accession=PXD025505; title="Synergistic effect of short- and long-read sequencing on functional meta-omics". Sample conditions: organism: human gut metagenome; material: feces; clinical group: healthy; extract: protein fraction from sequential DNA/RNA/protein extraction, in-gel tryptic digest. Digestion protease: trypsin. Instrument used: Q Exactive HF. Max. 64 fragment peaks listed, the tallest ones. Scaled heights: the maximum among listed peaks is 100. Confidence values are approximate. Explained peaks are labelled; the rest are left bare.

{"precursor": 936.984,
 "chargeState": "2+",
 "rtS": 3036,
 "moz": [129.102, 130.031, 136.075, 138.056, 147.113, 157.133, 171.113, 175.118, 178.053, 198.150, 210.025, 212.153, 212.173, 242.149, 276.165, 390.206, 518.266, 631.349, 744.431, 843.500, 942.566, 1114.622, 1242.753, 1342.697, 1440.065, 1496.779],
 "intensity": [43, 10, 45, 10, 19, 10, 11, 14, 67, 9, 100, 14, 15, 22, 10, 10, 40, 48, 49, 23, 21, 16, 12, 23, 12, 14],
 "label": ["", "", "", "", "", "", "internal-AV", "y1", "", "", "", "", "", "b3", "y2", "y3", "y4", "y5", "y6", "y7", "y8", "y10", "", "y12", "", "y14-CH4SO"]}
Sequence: AAVAAM(ox)NNGDVVLLQNTR
Chance of being right: 99%
Chemical formula: C77H133N25O27S; Theoretical neutral mass: 1871.9523 Da; Explained intensity: 45%; Cleavages seen: 11 of 17; Measured neutral mass: 1871.953 Da